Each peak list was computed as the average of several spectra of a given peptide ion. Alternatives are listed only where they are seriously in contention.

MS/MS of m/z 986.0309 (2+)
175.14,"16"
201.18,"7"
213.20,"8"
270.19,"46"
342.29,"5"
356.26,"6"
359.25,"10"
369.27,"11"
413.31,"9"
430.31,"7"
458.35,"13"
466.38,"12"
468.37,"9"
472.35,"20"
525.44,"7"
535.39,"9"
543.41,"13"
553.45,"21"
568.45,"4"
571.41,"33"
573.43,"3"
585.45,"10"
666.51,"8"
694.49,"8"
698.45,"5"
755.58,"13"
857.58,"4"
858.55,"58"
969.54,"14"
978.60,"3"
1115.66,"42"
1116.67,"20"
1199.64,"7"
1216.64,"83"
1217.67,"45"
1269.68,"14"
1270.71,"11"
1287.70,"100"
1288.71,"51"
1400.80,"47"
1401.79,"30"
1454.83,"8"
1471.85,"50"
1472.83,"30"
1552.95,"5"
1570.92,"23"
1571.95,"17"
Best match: SSLIVALATEQFPENVPR, 90%
Modified residues: none
Chemical formula: C88H143N23O28
Monoisotopic mass: 1970.0473 Da
Matched intensity: 85%
Interpreted peaks:
175.14 → b2 or y1
270.19 → b3-H2O
468.37 → y4-NH3
472.35 → a5
543.41 → a6
553.45 → b6-H2O
571.41 → b6
666.51 → b7-H2O
694.49 → y6-NH3
755.58 → b8
858.55 → y7
969.54 → y8-NH3
1115.66 → y9
1116.67 → y9 isotope
1199.64 → y10-NH3
1216.64 → y10
1217.67 → y10 isotope
1269.68 → y11-H2O
1287.70 → y11
1288.71 → y11 isotope
1400.80 → y12
1401.79 → y12 isotope
1454.83 → y13-NH3
1471.85 → y13
1472.83 → y13 isotope
1552.95 → y14-H2O
1570.92 → y14
1571.95 → y14 isotope

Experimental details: The material is from Zea mays. Precursor fragmentation: HCD. Low-resolution MS/MS; allow 0.5 m/z on fragment masses.